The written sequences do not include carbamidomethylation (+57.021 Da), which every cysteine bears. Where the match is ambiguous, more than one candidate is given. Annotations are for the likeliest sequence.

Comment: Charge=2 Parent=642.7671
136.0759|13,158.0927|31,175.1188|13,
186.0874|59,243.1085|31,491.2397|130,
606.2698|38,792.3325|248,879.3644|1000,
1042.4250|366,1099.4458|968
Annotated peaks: y1 +R 175.1188, y4 +CGV 491.2397, y5 +D 606.2698, y7 +GE 792.3325, y8 +S 879.3644, y9 +Y 1042.4250, y10 +G 1099.4458, b2 +NA 186.0874, b3 +G 243.1085, a2 158.0927, imm Y 136.0759
Interpretation: NAGYSGEDCGVR, probability 0.99
Mods: only the fixed ones; Error: -0.3 ppm; Matched intensity: 100%; Protein: Tenascin-X (TNXB, P22105); Measured neutral mass: 1283.520 Da; Order not shown by the fragments: N1-A2, G6-E7, C9-V11

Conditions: Taxonomy: Homo sapiens. The sample: clinical group: ovarian cancer metastasis; extract: ECM enrichment, urea solubilization, trypsin digest. Proteolysis was carried out with trypsin. Acquisition was done on Q Exactive.